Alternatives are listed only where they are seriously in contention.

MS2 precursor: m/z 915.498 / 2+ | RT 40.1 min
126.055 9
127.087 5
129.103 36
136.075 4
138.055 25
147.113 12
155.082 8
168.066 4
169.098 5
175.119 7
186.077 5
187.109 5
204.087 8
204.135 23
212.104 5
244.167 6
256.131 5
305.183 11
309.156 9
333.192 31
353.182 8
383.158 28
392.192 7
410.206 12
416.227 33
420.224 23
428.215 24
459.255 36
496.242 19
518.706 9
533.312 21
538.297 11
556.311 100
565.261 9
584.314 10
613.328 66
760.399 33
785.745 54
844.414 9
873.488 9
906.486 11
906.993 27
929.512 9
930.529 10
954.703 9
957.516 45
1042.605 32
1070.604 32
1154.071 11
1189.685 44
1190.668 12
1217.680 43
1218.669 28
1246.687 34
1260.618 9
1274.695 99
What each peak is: 147.113 (y1); 204.135 (y2); 305.183 (y3); 459.255 (y5); 556.311 (y6); 613.328 (y7); 760.399 (y8); 873.488 (y9); 1246.687 (y12); 416.227 (b4); 584.314 (b6); 957.516 (b9); 1070.604 (b10); 1217.680 (b11); 1274.695 (b12); 129.103 (y1-H2O); 187.109 (y2-NH3); 538.297 (y6-H2O); 1042.605 (a10); 906.486 (precursor-H2O²⁺); 906.993 (precursor-NH3²⁺); 127.087 (int(GP-CO)); 155.082 (int(GP)); 169.098 (int(PA)); 256.131 (int(PGT)); 309.156 (int(GPPG)); 353.182 (int(PPGT)); 410.206 (int(PPGTG)); 136.075 (Imm-Y)
Top hit: GTTRPAPYIIFGPPGTGK (99%)
Theoretical neutral mass: 1828.9836 Da
Species: Mus musculus
Order taken from the database: G1-R4, P5-A6, P7-I9, P14-G15

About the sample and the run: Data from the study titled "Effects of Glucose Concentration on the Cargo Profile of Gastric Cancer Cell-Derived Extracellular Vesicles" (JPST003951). organism=Mus musculus. Experimental condition: strain: GAN-KP gastric cancer cells; material: extracellular vesicles from conditioned medium. The digesting enzyme was trypsin. Recorded on Q Exactive.